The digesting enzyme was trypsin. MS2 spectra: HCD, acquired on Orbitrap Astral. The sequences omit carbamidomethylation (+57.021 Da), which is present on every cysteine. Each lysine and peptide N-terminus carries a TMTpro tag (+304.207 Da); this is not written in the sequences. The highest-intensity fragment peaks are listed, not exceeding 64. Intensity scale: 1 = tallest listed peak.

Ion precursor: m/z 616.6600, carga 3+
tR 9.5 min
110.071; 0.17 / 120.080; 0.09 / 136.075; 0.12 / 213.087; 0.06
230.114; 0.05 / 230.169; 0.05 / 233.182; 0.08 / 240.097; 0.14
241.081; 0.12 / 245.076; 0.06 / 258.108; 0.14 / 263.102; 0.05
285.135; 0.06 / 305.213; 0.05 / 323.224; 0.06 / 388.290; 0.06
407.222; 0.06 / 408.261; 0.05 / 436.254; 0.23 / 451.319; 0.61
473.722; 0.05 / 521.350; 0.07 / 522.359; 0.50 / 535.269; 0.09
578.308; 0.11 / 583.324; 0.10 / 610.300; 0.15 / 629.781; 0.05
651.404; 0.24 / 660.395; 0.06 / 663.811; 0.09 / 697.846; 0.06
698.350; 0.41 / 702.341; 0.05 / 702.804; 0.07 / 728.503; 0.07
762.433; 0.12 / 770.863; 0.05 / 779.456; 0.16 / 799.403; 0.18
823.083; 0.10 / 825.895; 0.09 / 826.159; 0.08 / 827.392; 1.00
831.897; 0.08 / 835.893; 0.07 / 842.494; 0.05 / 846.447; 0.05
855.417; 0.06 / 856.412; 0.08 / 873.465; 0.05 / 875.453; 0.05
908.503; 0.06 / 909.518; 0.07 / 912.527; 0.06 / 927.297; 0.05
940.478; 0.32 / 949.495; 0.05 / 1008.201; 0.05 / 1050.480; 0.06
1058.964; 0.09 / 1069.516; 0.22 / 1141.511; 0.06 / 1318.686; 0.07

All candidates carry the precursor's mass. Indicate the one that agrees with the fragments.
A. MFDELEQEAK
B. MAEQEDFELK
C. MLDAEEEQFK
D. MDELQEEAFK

A. Matched fragment ions of the b and y series: 11 for A, 2 for B, 2 for C and 2 for D.

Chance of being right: 99%
Peak assignments:
451.32	y1+
522.36	y2+
651.40	y3+
779.46	y4+
908.50	y5+
436.25	b1+
583.32	b2+
698.35	b3+
827.39	b4+
940.48	b5+
1069.52	b6+
762.43	y4-NH3+
408.26	a1+
799.40	a4+
230.11	int. EQ-CO
240.10	int. EQ-H2O
245.08	int. DE
258.11	int. EQ
263.10	int. FD
120.08	immonium F
305.21	cleaved tag